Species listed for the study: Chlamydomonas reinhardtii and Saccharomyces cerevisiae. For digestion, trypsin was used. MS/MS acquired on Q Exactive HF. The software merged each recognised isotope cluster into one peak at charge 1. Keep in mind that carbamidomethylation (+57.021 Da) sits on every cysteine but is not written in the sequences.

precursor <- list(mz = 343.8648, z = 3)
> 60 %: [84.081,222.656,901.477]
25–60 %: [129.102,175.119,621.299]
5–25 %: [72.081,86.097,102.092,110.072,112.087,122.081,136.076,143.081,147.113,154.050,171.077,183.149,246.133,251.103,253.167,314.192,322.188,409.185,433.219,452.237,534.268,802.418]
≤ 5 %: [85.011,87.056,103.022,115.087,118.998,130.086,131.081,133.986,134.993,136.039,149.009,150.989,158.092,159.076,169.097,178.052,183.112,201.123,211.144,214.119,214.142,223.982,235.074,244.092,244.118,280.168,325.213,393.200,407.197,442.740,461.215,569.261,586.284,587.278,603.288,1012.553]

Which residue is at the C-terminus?
R, that is, arginine.

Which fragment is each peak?
y1 175.119, y3++ 222.656, y4++ 280.168, y6 802.418, b5 586.284, y1-NH3 158.092, y2-NH3 314.192, y3-NH3++ 214.142, y6-NH3++ 393.200, b2-NH3 211.144, b5-NH3 569.261, int VN 214.119, int NE 244.092, imm. V 72.081, imm. K-NH3 84.081, imm. L/I 86.097, imm. N 87.056, imm. R-NH3 112.087

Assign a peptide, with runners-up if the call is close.
KVNEDIRR
Posterior probability: 0.99